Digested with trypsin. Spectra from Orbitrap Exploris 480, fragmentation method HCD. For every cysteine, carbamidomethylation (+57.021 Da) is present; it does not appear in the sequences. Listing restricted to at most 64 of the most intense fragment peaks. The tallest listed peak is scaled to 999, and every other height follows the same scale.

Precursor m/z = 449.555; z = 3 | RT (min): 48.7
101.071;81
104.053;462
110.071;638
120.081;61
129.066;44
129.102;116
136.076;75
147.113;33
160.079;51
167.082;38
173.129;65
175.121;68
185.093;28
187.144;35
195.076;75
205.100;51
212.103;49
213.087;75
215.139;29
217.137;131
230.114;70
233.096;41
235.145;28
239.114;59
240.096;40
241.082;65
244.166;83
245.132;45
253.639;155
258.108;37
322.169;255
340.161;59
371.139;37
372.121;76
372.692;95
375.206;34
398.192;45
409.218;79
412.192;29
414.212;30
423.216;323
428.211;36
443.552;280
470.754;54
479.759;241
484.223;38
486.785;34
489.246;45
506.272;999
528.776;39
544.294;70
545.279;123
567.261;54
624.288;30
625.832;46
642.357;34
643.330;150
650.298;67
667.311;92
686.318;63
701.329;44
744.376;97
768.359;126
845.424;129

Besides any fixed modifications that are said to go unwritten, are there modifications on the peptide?
Nope.

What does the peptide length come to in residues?
It has 11 residues.

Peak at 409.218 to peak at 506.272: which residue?
gap=97.054; residue=proline (P); residue mass=97.053

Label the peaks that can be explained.
y1 (175.121); y3 (409.218); y4 (506.272); y4^2 (253.639); y5 (643.330); y5^2 (322.169); y6 (744.376); y6^2 (372.692); y7 (845.424); y7^2 (423.216); y8^2 (479.759); y9^2 (545.279); b2 (258.108); y4-17 (489.246); y7-18^2 (414.212); y8-18^2 (470.754); b2-18 (240.096); b2-17 (241.082); b3-18 (371.139); b3-17 (372.121); b4-18 (484.223); b6-18 (686.318); b7-18^2 (412.192); a1 (101.071); a2 (230.114); parent-18^3 (443.552); internal-PS-18 (167.082); internal-PS (185.093); internal-LT-28 (187.144); internal-LT (215.139); internal-ML-28 (217.137); internal-TH (239.114); internal-ML (245.132); internal-TTH (340.161); immonium M (104.053); immonium H (110.071); immonium F (120.081)

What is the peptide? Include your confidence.
QEMLTTHPSFR (99%)

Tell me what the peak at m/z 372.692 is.
m/z: 372.692 | Ion: y6^2 | Description: the last 6 residues (THPSFR), charge 2+

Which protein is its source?
Insulinase (Peptidase family M16) (BILFYP9_01162, A0A6N2SL58, Bacteroides intestinalis), residues 871 to 881; it is shared, with other genes numbering 7.

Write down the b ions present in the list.
b2.

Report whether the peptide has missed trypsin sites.
Zero missed sites.